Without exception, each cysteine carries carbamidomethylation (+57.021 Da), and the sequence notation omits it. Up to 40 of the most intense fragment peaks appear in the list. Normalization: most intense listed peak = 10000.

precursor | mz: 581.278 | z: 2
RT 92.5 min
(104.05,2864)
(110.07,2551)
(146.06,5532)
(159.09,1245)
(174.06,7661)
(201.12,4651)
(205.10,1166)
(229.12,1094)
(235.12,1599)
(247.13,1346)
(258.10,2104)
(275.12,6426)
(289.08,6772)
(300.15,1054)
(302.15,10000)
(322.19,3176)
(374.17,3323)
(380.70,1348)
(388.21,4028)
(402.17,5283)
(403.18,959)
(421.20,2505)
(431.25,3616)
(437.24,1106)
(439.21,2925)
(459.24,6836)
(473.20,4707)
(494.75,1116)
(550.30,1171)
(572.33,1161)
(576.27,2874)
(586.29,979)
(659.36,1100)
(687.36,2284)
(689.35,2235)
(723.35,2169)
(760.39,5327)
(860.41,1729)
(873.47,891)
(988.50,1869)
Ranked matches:
1. (+42.01)-MDIAIHHPW (confidence 0.99)
Formula: C54H76N14O13S; Calculated mass: 1160.5437 Da; Share of listed intensity explained: 90%; Bonds covered: 8 of 8; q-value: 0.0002; Protein's organism: Homo sapiens; Precursor neutral mass: 1160.541 Da
Peak annotations:
104.05,imm(M)
110.07,imm(H)
146.06,a(1)
159.09,imm(W)
174.06,b(1)
201.12,internal DI-CO
205.10,y(1)
229.12,internal DI
235.12,internal HP
247.13,internal HH-CO
275.12,internal HH
289.08,b(2)
300.15,internal DIA
302.15,y(2)
322.19,internal AIH
374.17,a(3)
380.70,y(6)++
388.21,internal IHH
402.17,b(3)
421.20,y(3)-H2O
437.24,y(7)++
439.21,y(3)
459.24,internal AIHH
473.20,b(4)
494.75,y(8)++
576.27,y(4)
586.29,b(5)
689.35,y(5)
723.35,b(6)
760.39,y(6)
860.41,b(7)
873.47,y(7)
988.50,y(8)

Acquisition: In terms of species, the sample is from Homo sapiens. Experimental condition: material: prefrontal cortex, sarkosyl-insoluble filament extract; clinical group: FTLD-TDP type C; extract: sarkosyl-insoluble, chymotrypsin digest; fraction: 4. The peptides come from proteins digested with chymotrypsin. Measured on Q Exactive Plus (HCD).